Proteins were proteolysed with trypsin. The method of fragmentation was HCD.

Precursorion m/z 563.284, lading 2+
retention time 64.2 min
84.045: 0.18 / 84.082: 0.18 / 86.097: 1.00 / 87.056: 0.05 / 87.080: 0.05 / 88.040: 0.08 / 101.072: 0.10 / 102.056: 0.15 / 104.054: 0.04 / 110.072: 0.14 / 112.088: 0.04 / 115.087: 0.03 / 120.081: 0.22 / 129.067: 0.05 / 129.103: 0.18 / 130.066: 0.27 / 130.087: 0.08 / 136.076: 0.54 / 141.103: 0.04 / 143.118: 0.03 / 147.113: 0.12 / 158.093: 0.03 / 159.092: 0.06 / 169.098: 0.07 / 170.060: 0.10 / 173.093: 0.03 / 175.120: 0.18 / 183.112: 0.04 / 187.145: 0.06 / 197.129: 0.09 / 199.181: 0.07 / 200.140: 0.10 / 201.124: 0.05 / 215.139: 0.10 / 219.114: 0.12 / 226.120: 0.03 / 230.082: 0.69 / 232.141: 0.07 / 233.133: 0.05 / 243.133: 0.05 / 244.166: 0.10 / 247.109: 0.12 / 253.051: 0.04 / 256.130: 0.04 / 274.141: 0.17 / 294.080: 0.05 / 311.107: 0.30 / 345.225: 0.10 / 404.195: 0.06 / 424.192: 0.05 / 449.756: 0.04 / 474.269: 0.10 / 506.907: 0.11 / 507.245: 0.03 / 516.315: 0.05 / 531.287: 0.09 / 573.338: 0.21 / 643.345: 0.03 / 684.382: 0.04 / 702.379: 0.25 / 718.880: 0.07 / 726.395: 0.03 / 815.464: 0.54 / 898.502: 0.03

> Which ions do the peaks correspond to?
175.12: y1 +R
232.14: y2 +G
345.23: y3 +I
474.27: y4 +E
573.34: y5 +V
702.38: y6 +E
815.46: y7 +L
311.11: b2 +YM(+15.99)
424.19: b3 +L
158.09: y1-NH3
898.50: y8-CH4SO
247.11: b2-CH4SO
531.29: prec-CH4SO^2+
215.14: internal LE-CO
243.13: internal LE
84.05: Imm-E-H2O
86.10: Imm-L/I
102.06: Imm-E
104.05: Imm-M
112.09: Imm-R-NH3
136.08: Imm-Y

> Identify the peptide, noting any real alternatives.
YM(+15.99)LEVEIGR
Estimated confidence: 0.99
Other possibilities: -

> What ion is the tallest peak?
At m/z 86.097: Imm-L/I, corresponding to the immonium ion of leucine or isoleucine.

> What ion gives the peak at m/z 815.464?
The peak at m/z 815.464 comes from y7, that is, the last 7 residues (LEVEIGR), charge 1+.

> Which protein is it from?
Cystatin-F (CST7, O76096), residues 88 to 96.